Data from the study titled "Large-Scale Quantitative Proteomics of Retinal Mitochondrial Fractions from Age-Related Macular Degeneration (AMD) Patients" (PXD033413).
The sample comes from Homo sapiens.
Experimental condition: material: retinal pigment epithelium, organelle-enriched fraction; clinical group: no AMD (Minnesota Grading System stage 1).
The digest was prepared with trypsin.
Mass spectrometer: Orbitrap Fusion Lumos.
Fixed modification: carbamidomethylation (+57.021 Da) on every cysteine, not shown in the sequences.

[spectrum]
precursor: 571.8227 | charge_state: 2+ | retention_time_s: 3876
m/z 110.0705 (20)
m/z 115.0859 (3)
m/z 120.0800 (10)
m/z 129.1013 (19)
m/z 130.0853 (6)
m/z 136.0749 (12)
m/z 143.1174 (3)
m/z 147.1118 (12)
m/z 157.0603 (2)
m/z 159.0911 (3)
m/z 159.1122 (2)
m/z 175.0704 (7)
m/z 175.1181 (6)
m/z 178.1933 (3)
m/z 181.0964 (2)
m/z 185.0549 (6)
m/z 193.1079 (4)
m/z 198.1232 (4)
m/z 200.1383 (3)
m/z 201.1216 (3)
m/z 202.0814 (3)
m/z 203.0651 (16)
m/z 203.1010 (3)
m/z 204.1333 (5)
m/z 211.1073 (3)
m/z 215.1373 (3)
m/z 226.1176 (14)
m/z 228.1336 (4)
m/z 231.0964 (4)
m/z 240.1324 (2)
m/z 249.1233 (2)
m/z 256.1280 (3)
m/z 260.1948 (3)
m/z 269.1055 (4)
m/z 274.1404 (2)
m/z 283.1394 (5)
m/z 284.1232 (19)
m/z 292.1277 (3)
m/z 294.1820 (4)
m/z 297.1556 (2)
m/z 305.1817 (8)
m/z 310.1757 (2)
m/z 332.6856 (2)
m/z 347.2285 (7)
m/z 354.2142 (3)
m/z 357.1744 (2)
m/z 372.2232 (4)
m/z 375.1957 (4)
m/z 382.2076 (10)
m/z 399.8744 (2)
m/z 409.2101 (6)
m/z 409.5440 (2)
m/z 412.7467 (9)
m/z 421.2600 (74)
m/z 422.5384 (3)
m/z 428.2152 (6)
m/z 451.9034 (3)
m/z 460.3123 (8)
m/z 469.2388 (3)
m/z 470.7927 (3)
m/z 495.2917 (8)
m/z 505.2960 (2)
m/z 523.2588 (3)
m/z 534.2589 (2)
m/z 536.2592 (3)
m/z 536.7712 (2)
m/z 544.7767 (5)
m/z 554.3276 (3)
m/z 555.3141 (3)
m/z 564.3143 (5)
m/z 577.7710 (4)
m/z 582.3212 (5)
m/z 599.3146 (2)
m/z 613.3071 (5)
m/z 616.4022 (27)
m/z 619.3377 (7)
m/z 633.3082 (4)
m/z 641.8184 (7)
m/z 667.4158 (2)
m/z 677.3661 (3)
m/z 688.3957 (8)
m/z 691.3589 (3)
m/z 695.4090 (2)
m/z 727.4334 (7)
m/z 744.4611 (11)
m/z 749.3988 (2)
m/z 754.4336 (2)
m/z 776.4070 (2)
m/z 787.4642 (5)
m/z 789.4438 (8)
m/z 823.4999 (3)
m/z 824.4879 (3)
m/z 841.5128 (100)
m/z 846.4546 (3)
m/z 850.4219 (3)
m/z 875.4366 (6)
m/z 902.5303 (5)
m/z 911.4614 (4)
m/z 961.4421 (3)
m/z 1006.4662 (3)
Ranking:
- DSVPQGVISLK (confidence 0.99)
Mods: none
Molecular formula: C50H87N13O17
Calculated monoisotopic mass: 1141.6343 Da
Cleavages seen: 8 of 10
Protein match: Long-chain fatty acid transport protein 6 (SLC27A6, Q9Y2P4)
Organism: Homo sapiens
Measured neutral mass: 1141.631 Da
Order not shown by the fragments: D1-S2, G6-V7
Annotated peaks: y1-H2O at 129.1013, y1-NH3 at 130.0853, y1 at 147.1118, a2 at 175.0704, b2-H2O at 185.0549, int PQ-CO at 198.1232, int IS at 201.1216, b2 at 203.0651, int PQ at 226.1176, y2 at 260.1948, a3 at 274.1404, int PQG at 283.1394, b3-H2O at 284.1232, y3 at 347.2285, int VPQG at 382.2076, y8-NH3 2+ at 412.7467, y8 2+ at 421.2600, y4 at 460.3123, y9 2+ at 470.7927, int PQGVI at 495.2917, int PQGVIS at 582.3212, y6 at 616.4022, y7-NH3 at 727.4334, y7 at 744.4611, y8-H2O at 823.4999, y8-NH3 at 824.4879, y8 at 841.5128
Probably mixed in: KFEEPRPGFHGVLGINSITGK/4 at m/z 571.56, with y2 at 204.1333, y3 at 305.1817, y5 at 505.2960, b4 at 534.2589, y6 at 619.3377, y8 at 789.4438, y9 at 902.5303